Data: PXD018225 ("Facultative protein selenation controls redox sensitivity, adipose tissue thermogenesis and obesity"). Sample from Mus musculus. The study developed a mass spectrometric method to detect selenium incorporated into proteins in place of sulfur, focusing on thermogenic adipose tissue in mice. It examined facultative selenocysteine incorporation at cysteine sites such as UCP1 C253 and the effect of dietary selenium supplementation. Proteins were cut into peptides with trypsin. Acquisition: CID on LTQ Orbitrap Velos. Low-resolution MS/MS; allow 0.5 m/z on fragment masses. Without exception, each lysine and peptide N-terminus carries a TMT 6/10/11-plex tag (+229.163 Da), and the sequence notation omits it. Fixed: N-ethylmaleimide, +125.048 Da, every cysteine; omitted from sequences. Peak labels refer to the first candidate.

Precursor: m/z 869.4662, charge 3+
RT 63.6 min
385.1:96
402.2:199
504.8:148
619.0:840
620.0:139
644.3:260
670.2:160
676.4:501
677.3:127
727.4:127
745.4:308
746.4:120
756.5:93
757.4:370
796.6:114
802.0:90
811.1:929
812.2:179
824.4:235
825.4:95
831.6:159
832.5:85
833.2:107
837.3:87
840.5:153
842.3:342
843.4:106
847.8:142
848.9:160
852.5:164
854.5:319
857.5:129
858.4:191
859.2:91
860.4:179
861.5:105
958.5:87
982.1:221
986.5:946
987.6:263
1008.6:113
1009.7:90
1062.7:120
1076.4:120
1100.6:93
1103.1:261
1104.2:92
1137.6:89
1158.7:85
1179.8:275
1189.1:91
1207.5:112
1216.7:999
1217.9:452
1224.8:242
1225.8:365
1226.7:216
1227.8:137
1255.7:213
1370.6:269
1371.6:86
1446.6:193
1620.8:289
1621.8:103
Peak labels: 861.5 -> y5, 1008.6 -> y6 +F, 504.8 -> y6++, 1137.6 -> y7 +E, 619.0 -> y8++ +V, 676.4 -> y9++ +D, 1620.8 -> y12 +PGD, 811.1 -> y12++, 982.1 -> y15++ +TLQ, 1103.1 -> y17++ +LE, 402.2 -> b2 +GD, 644.3 -> b4 +LE, 745.4 -> b5 +T, 858.4 -> b6 +L, 986.5 -> b7 +Q, 1255.7 -> b10 +PGD, 1370.6 -> b11 +D, 1216.7 -> b18++, 802.0 -> y12-H2O++, 727.4 -> b5-H2O, 840.5 -> b6-H2O, 958.5 -> a7, 746.4 -> b5 isotope, 859.2 -> b6 isotope, 987.6 -> b7 isotope, 1009.7 -> y6 isotope, 1371.6 -> b11 isotope, 1621.8 -> y12 isotope
Best hit: GDLETLQPGDDVEFTIKDR
P(correct): 99%
Runners-up: none found
PTMs: only the fixed ones
Monoisotopic mass: 2605.3641 Da
Share of listed intensity explained: 57%
From protein: Cold shock domain-containing protein E1 (Csde1, Q91W50)
Precursor neutral mass: 2605.377 Da
Order taken from the database: G1-D2, L3-E4, P8-D10, T15-D18